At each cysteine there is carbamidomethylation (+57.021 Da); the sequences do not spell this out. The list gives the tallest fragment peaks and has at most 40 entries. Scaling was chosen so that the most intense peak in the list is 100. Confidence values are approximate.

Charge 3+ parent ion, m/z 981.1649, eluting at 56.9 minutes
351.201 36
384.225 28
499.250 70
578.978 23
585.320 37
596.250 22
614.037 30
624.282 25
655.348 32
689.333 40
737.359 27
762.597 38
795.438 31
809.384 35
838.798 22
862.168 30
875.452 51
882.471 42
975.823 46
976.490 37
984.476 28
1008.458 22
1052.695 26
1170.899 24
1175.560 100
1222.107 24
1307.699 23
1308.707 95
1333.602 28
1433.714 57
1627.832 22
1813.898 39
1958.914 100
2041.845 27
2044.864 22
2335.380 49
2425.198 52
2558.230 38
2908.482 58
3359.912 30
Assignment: VANVDPFYNTALAGSNPNLTSPLSFGFK (prob. 90%)
Intensity explained: 35%
Bonds covered: 8 of 27
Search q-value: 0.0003
Measured neutral mass: 2940.473 Da
Cleavage: one end was not made by the enzyme
Order not fixed by the main ion series: V1-V4, P6-A11, L12-G14, S15-N16, P17-T20, P22-F25, G26-K28
Peak identities: 351.201: y3+, 795.438: y7+, 882.471: y8+, 1307.699: y12+, 875.452: y17++, 1222.107: y23++, 2558.230: y24+, 384.225: b4+, 499.250: b5+, 1433.714: b14+, 2425.198: y23-H2O+, 1175.560: b11-NH3+

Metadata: The sample was prepared from Flavobacterium johnsoniae. Enzymatic digestion was performed using trypsin. Analysis was carried out on timsTOF Pro.